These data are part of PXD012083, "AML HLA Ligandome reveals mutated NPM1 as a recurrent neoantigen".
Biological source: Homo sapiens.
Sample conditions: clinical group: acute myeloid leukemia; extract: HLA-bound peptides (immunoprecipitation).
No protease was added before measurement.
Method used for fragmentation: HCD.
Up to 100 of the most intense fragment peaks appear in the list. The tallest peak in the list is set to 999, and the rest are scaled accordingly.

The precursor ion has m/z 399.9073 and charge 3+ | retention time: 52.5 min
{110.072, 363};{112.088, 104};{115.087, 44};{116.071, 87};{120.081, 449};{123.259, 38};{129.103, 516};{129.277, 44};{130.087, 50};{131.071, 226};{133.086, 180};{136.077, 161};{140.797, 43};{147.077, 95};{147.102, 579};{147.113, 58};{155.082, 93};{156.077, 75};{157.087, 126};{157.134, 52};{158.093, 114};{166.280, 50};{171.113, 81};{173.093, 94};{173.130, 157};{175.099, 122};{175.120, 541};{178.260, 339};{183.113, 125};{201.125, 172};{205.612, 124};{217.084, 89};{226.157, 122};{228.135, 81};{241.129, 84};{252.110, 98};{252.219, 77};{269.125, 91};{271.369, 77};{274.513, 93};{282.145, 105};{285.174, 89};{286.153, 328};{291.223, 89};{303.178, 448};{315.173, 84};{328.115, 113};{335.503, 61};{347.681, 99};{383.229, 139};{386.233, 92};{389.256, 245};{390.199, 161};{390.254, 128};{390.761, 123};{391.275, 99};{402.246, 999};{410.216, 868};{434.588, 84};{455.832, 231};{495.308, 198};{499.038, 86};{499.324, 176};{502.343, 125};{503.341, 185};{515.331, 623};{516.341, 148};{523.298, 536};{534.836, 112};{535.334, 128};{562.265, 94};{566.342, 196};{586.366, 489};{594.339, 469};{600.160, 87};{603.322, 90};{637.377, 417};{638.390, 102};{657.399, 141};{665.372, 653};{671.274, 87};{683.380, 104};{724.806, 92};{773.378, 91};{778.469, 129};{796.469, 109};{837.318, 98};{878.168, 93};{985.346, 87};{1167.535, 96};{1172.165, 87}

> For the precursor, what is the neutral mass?
A neutral mass of 1196.700 Da follows from (m/z − 1.00728) × 3.

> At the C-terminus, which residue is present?
Arginine, written R.

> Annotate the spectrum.
175.12 [y1] | 303.18 [y2] | 402.25 [y3] | 515.33 [y4] | 586.37 [y5] | 657.40 [y6] | 499.32 [y9(2+)] | 534.84 [y10(2+)] | 683.38 [b7] | 796.47 [b8] | 158.09 [y1-17] | 286.15 [y2-17] | 285.17 [y5-17(2+)] | 410.22 [b4-18] | 205.61 [b4-18(2+)] | 523.30 [b5-18] | 594.34 [b6-18] | 665.37 [b7-18] | 778.47 [b8-18] | 173.09 [a2] | 228.14 [internal VQ] | 112.09 [imm(R-17)] | 535.33 [y10(2+) isotope]

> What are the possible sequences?
  EAARLAALVQR: 0.99

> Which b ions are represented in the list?
b7 and b8.

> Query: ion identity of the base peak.
At m/z 402.246 the ion is y3, which denotes the last 3 residues (VQR), charge 1+.

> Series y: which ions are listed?
y1, y2, y3, y4, y5, y6, y9 and y10.